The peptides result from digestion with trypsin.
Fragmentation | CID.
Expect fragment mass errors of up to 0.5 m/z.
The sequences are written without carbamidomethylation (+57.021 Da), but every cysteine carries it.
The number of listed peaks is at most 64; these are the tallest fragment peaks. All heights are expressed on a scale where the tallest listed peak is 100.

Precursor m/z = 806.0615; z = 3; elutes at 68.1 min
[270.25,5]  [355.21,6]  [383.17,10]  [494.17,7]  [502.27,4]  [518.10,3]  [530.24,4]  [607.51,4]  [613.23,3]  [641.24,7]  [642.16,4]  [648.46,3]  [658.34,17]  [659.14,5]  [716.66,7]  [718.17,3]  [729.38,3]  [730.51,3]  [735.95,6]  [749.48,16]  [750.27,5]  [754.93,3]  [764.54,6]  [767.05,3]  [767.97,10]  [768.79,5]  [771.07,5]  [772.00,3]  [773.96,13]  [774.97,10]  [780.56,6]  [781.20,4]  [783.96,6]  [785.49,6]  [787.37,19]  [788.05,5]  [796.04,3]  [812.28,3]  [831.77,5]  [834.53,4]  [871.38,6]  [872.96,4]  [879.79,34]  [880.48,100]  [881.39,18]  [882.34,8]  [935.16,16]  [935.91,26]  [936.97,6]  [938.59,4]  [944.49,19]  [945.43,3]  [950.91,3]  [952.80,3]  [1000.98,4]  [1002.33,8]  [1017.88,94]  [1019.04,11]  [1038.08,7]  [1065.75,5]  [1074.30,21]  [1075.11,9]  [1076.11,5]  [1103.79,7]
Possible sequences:
- LGVLFQPDSFVHGN[Deamidated]SGAGNNWAK | 40%
- LGVLFQPDSFVHGNSGAGN[Deamidated]NWAK | 35%
- LGVLFQPDSFVHGNSGAGNN[Deamidated]WAK | 20%
Measured neutral mass: 2415.163 Da
Matched peaks under the best match: y19 2+ 1017.88 | y17 2+ 879.79 | y20 2+ 1074.30 | b6 658.34 | y18-H2O 2+ or y18-NH3 2+ 935.16 | y21 3+ 749.48 | y15 2+ 773.96 | b4 383.17 | y10-NH3 1002.33 | b3 270.25 | b5 530.24 | y4 518.10 | y14 2+ 730.51